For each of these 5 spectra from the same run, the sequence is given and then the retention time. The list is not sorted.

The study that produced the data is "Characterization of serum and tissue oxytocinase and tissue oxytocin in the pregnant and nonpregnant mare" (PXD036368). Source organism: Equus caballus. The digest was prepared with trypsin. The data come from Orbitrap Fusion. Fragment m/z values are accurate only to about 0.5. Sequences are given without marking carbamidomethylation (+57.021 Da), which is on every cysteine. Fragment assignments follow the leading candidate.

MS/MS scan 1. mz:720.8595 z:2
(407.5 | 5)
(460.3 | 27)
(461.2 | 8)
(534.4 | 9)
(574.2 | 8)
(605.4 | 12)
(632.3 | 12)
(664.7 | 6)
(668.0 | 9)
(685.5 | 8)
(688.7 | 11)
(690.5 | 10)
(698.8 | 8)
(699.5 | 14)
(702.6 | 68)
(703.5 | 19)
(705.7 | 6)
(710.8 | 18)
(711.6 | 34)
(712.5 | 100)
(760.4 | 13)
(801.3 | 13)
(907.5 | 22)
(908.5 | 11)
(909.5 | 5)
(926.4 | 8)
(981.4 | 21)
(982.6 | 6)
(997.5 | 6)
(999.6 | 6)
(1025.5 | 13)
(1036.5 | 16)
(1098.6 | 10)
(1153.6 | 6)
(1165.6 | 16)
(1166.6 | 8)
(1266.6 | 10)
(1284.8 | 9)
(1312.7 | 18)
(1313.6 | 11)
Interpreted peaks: {"711.6": "p-H2O++", "460.3": "y4", "907.5": "y8", "981.4": "b8", "1312.7": "y11", "1165.6": "y10", "1036.5": "y9", "760.4": "y7", "632.3": "y6", "908.5": "y8 13C", "1313.6": "y11 13C", "1266.6": "b11", "534.4": "b4", "461.2": "y4 13C", "1166.6": "y10 13C", "982.6": "b8 13C"}
Top hit: KFEEFQGDLTAR
Certainty: near certain
RT: 21.2 min

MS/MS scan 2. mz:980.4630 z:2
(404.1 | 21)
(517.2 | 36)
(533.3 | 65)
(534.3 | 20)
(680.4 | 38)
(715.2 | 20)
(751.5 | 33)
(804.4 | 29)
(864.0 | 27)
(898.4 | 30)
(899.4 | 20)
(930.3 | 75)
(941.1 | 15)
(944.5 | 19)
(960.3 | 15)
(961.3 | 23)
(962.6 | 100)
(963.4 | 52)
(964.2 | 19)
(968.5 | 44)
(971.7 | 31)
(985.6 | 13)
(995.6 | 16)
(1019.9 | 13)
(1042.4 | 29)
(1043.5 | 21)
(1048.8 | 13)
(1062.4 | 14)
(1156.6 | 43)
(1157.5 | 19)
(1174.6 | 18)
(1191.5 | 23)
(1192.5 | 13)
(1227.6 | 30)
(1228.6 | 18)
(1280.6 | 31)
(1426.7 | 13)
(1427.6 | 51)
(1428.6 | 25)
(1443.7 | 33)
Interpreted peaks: {"533.3": "y4", "1427.6": "b13", "1156.6": "y10", "680.4": "y5", "517.2": "b4", "1443.7": "y13", "751.5": "y6", "1280.6": "b12", "971.7": "p-H2O++", "1227.6": "y11", "898.4": "y7", "1042.4": "y9", "804.4": "b7", "1428.6": "b13 13C", "1191.5": "b11-H2O", "404.1": "b3", "1043.5": "y9 13C", "715.2": "b6-H2O", "899.4": "y7 13C", "534.3": "y4 13C", "1157.5": "y10 13C", "1228.6": "y11 13C", "1062.4": "b10", "1426.7": "y13-NH3", "985.6": "y8"}
Top hit: (+42.01)-M(+15.99)DVLSEANGSFAFCLLK
Certainty: near certain
RT: 58.1 min

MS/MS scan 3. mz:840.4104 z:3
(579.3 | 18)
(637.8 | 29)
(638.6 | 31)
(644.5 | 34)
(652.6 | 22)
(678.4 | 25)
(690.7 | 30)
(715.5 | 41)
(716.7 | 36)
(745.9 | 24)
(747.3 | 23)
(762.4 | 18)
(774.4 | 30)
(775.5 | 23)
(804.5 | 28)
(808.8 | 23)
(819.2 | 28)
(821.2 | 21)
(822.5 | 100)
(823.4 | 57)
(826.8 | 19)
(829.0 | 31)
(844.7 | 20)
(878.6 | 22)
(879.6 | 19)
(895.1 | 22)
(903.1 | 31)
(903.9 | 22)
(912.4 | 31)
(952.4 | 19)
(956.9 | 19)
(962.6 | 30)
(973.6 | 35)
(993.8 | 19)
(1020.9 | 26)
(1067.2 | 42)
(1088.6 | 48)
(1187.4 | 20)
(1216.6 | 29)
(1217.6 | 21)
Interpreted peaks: {"1088.6": "y10", "1067.2": "y20++", "715.5": "y7", "973.6": "y9", "644.5": "y6", "903.1": "b16++", "912.4": "y17++", "690.7": "y13++", "1216.6": "y12", "678.4": "b6-H2O", "747.3": "y14++", "652.6": "b11++", "1217.6": "y12 13C", "1187.4": "b22++"}
Top hit: EKEPIVDNTNYGADEEAAEALLK
Certainty: near certain
RT: 36.8 min

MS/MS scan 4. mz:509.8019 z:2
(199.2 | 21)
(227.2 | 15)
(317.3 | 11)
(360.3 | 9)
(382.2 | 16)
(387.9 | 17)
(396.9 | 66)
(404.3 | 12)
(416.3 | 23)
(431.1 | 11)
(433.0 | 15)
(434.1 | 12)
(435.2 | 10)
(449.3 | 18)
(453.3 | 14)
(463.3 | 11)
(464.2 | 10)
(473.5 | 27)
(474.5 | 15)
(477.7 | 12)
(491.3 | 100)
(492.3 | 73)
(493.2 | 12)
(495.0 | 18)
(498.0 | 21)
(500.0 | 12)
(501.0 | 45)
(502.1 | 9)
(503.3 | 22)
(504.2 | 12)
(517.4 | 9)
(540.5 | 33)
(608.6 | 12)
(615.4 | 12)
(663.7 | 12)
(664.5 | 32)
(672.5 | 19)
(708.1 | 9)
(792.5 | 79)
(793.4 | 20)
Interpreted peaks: {"792.5": "y7", "396.9": "y7++", "501.0": "p-H2O++", "664.5": "y6", "199.2": "a2", "793.4": "y7 13C", "227.2": "b2", "453.3": "y8++", "404.3": "y4", "615.4": "b5", "317.3": "y3", "517.4": "y5"}
Top hit: LLQM(+15.99)LSLGK
Certainty: near certain
RT: 24.6 min

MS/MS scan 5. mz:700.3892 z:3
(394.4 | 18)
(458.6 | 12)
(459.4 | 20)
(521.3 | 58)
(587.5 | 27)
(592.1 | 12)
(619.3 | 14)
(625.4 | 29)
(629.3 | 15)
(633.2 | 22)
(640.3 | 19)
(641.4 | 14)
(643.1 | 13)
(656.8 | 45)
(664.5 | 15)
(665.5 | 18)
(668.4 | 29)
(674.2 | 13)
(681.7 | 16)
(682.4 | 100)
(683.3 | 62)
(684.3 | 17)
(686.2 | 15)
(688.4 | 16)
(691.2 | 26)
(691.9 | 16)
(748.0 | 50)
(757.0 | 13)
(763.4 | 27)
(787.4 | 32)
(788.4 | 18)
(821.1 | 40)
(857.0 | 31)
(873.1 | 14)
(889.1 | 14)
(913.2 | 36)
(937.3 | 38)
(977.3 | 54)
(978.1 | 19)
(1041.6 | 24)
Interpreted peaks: {"682.4": "y6-H2O", "977.3": "b18++", "748.0": "b14-H2O++", "656.8": "b12++", "821.1": "b15++", "937.3": "y17++", "913.2": "b17++", "787.4": "y7", "857.0": "b16++", "587.5": "y5", "459.4": "y4", "640.3": "b6-NH3", "788.4": "y7 13C", "665.5": "y12++", "394.4": "y7++", "873.1": "y16++", "757.0": "b14++"}
Top hit: LIQACALKGDLESIQAIQK
Certainty: near certain
RT: 34.7 min